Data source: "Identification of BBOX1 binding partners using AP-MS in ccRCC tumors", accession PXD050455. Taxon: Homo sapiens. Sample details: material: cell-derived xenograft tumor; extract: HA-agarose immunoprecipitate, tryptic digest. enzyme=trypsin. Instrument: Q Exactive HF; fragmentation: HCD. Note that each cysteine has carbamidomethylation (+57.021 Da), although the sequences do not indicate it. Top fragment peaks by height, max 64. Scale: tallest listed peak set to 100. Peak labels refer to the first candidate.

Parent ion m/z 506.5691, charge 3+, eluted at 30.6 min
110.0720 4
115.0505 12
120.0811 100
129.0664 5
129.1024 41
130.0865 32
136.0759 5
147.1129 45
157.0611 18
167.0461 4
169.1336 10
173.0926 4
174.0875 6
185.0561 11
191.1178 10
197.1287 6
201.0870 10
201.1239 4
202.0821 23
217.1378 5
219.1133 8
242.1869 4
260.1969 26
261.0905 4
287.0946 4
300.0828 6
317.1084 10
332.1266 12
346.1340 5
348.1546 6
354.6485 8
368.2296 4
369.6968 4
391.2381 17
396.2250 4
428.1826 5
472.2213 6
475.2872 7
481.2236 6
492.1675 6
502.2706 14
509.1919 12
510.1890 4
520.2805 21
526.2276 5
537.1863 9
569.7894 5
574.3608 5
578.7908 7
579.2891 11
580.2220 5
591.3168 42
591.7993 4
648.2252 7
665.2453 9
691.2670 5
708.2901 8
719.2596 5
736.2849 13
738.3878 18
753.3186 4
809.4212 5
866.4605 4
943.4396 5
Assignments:
y1 +K: 147.1129
y2 +L: 260.1969
y3 +M: 391.2381
y4 +E: 520.2805
y5 +A: 591.3168
y6 +F: 738.3878
y6^2+: 369.6968
y7 +A: 809.4212
b2 +SN: 202.0821
b5 +D[Cation:Al]PV: 537.1863
y1-18: 129.1024
y1-17: 130.0865
y2-18: 242.1869
y4-18: 502.2706
b2-17: 185.0561
b7-18: 691.2670
a2: 174.0875
a5: 509.1919
int PV-28: 169.1336
int AT: 173.0926
int AF-28: 191.1178
int PV: 197.1287
int AE: 201.0870
int AF: 219.1133
int EM: 261.0905
int AEM: 332.1266
int FAE: 348.1546
imm(F): 120.0811
ID: SNDPVATAFAEMLK with an aluminium ion in place of three protons (+23.958 Da) (unlocalised)
Assignment confidence: strong, 90%
From protein: Tropomodulin-3 (TMOD3, Q9NYL9)
Organism: Homo sapiens
Precursor neutral mass: 1516.685 Da